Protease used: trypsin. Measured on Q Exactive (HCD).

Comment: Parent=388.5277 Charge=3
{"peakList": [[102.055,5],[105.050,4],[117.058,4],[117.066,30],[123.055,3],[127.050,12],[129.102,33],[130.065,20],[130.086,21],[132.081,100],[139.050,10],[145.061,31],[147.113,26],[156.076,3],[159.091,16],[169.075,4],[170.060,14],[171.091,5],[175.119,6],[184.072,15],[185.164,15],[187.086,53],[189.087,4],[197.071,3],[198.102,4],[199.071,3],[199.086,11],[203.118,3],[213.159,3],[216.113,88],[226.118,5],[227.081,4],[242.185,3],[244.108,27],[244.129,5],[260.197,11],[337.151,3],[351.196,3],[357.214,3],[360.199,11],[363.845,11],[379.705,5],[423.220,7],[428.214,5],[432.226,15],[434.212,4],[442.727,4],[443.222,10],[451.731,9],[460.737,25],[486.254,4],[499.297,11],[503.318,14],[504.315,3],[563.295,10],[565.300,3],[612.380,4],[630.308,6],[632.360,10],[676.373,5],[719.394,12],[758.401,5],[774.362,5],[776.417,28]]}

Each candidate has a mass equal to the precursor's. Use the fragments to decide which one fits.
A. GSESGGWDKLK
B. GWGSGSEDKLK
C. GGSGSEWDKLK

B: GWGSGSEDKLK.

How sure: 99%
Ion assignments: 147.113 (y1 +K); 260.197 (y2 +L); 503.318 (y4 +DK); 632.360 (y5 +E); 719.394 (y6 +S); 360.199 (y6(2+)); 776.417 (y7 +G); 432.226 (y8(2+) +S); 460.737 (y9(2+) +G); 244.108 (b2 +GW); 129.102 (y1-H2O); 130.086 (y1-NH3); 242.185 (y2-H2O); 351.196 (y6-H2O(2+)); 758.401 (y7-H2O); 379.705 (y7-H2O(2+)); 423.220 (y8-H2O(2+)); 451.731 (y9-H2O(2+)); 216.113 (a2); 357.214 (int(DKL)); 486.254 (int(EDKL)); 102.055 (immonium E); 159.091 (immonium W)